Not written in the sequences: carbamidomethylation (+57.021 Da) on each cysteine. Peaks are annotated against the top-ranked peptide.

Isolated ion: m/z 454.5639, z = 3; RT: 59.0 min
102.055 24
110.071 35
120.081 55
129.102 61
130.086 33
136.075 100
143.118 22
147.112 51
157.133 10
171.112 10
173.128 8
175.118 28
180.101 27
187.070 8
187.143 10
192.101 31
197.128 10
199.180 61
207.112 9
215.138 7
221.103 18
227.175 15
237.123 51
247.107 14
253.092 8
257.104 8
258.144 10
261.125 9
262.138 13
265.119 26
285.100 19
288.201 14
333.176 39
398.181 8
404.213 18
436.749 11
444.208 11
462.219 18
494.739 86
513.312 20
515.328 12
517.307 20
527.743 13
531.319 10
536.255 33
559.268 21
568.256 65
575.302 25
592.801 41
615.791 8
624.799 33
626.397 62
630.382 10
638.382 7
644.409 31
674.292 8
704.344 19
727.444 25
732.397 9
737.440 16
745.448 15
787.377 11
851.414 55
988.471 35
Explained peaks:
| m/z | ion |
|---|---|
| 147.112 | y1 +K |
| 333.176 | y3 +GE |
| 462.219 | y4 +E |
| 575.302 | y5 +L |
| 704.344 | y6 +E |
| 851.414 | y7 +F |
| 988.471 | y8 +H |
| 494.739 | y8++ |
| 568.256 | y9++ +M[Oxidation] |
| 624.799 | y10++ +L |
| 227.175 | b2 +LL |
| 787.377 | b6 |
| 129.102 | y1-H2O |
| 130.086 | y1-NH3 |
| 258.144 | y2-H2O |
| 444.208 | y4-H2O |
| 536.255 | y9-CH4SO++ |
| 592.801 | y10-CH4SO++ |
| 615.791 | y10-H2O++ |
| 199.180 | a2 |
| 187.070 | EG internal |
| 257.104 | M[Oxidation]H-CO internal |
| 261.125 | LM[Oxidation] internal |
| 285.100 | M[Oxidation]H internal |
| 398.181 | LM[Oxidation]H internal |
| 102.055 | immonium E |
| 110.071 | immonium H |
| 120.081 | immonium F |
ID: LLM[Oxidation]HFELEGEK (confidence 99%)
Mods: oxidation on M3; Theoretical neutral mass: 1360.6697 Da; Explained intensity: 55%; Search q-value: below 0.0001; Observed mass: 1360.670 Da; Order not shown by the fragments: G9-E10

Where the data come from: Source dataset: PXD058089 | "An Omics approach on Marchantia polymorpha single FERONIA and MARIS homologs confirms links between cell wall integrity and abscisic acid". The sample comes from Marchantia polymorpha. The sample: run type: fraction series; material: thallus with rhizoids; pooled conditions: Tak-1, Tak-2, Mpfer-1, Mpmri-1; extract: strong cation exchange fractionation; fraction: SCX fraction 8. Protease for the digest: trypsin. The mass spectrometer used was Q Exactive Plus, with HCD as the fragmentation method.